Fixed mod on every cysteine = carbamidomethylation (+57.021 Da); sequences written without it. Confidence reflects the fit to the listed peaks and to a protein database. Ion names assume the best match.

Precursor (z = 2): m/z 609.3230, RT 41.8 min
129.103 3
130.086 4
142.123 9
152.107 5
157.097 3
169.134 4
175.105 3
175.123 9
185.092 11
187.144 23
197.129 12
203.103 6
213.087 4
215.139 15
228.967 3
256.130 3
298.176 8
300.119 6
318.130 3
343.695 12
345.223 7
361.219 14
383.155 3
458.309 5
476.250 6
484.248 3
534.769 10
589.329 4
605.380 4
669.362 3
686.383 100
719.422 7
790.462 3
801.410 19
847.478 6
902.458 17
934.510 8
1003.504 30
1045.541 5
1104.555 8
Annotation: 361.219 -> y3 | 476.250 -> y4 | 589.329 -> y5 | 686.383 -> y6 | 343.695 -> y6^2 | 801.410 -> y7 | 902.458 -> y8 | 1003.504 -> y9 | 1104.555 -> y10 | 215.139 -> b2 | 669.362 -> y6-17 | 197.129 -> b2-18 | 298.176 -> b3-18 | 187.144 -> a2 | 185.092 -> internal DP-28 | 203.103 -> internal TT | 213.087 -> internal DP | 300.119 -> internal TTD-18 | 318.130 -> internal TTD
Top candidate: LTTTDPLDSVR
ID confidence: 99%
PTMs: none
Molecular formula: C51H88N14O20
Precursor mass error: +1.2 ppm
Precursor neutral mass: 1216.631 Da

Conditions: The sample: organism: Metallosphaera javensis; material: whole cells; treatment: none (host monoculture). The protease used was trypsin. MS instrument: Orbitrap Exploris 480 | fragmentation: HCD.